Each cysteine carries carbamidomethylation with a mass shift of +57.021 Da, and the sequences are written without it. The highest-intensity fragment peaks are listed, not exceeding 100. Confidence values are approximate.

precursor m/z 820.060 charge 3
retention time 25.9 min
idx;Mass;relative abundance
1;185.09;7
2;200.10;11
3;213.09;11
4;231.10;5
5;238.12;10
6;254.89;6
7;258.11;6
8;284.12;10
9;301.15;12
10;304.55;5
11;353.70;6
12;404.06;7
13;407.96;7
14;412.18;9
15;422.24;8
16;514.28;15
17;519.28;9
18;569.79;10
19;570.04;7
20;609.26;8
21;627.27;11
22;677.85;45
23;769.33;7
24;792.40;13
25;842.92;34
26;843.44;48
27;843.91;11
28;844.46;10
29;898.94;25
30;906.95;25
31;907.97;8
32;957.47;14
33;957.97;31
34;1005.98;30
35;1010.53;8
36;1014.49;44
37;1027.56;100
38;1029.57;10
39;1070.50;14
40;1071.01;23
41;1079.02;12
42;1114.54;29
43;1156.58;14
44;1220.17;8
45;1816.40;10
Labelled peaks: [(519.28, "y4"), (422.24, "y7++ +PNL"), (1027.56, "y9 +PS"), (514.28, "y9++"), (1156.58, "y10 +E"), (792.40, "y14++"), (842.92, "y15++ +T"), (906.95, "y16++ +Q"), (957.47, "y17++ +T"), (1014.49, "y18++ +N"), (231.10, "b2 +ET"), (1010.53, "y9-NH3"), (569.79, "y10-H2O++"), (1005.98, "y18-NH3++"), (213.09, "b2-H2O"), (284.12, "b3-H2O"), (412.18, "b4-H2O"), (627.27, "b6-H2O"), (185.09, "int PS"), (200.10, "int AQ"), (258.11, "int QE"), (301.15, "int TAQ"), (957.97, "y17++ 13C")]
Putative peptide: ETAQNTQTGNQQEPSPNLSREK picked at isotope +1 (confidence 90%)
Modified residues: none
Formula: C98H161N33O41
Monoisotopic mass: 2456.1528 Da
Share of listed intensity explained: 58%

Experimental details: The analysed material came from Homo sapiens. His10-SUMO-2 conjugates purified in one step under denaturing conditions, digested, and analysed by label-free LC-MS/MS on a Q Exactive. Experimental condition: strain: U2OS; treatment: untreated; time: 0 h; extract: His10-SUMO-2 conjugate purification (denaturing). Digestion enzyme: trypsin. Fragmentation | HCD.